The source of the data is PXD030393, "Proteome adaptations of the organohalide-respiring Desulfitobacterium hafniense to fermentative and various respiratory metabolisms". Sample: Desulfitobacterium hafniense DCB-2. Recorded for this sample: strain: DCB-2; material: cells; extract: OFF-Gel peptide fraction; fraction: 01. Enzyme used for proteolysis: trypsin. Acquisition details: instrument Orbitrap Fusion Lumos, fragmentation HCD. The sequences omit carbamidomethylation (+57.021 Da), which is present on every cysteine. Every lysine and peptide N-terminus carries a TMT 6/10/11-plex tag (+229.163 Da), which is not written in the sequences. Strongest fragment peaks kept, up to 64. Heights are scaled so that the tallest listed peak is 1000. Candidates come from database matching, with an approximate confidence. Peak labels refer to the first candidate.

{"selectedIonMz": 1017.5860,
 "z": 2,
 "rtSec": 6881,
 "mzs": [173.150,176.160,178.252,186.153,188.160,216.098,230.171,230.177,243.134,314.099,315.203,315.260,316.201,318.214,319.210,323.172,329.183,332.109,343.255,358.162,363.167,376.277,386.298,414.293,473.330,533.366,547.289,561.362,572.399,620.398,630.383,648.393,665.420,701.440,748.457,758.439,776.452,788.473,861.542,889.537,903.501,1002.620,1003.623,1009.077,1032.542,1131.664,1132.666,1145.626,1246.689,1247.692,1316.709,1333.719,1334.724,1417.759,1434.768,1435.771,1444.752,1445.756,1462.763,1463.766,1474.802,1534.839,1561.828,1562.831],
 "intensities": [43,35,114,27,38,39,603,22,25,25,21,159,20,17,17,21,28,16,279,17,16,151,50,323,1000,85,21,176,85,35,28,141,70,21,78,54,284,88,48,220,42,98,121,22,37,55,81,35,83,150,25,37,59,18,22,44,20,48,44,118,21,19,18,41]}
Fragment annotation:
376.277  y1 +K
473.330  y2 +P
572.399  y3 +V
701.440  y4 +E
788.473  y5 +S
903.501  y6 +D
1032.542  y7 +E
1145.626  y8 +L
343.255  b1 +L
414.293  b2 +A
561.362  b3 +F
648.393  b4 +S
776.452  b5 +Q
889.537  b6 +L
1002.620  b7 +L
1131.664  b8 +E
1246.689  b9 +D
1333.719  b10 +S
1462.763  b11 +E
1561.828  b12 +V
630.383  b4-18
758.439  b5-18
1444.752  b11-18
315.260  a1
386.298  a2
533.366  a3
620.398  a4
748.457  a5
861.542  a6
1434.768  a11
1009.077  precursor-17(2+)
216.098  SQ internal
243.134  LE internal
314.099  EDS-18 internal
329.183  SQL internal
332.109  EDS internal
358.162  LED internal
363.167  FSQ internal
230.171  intact tag
1003.623  b7 isotope
1334.724  b10 isotope
Plausible peptides:
#1 LAFSQLLEDSEVPK (0.99)
PTMs: only the fixed ones
Calculated monoisotopic mass: 2033.1451 Da
Precursor mass error: +6.1 ppm
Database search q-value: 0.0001
Protein: DNA polymerase I (polA, B8FU82)
Observed mass: 2033.157 Da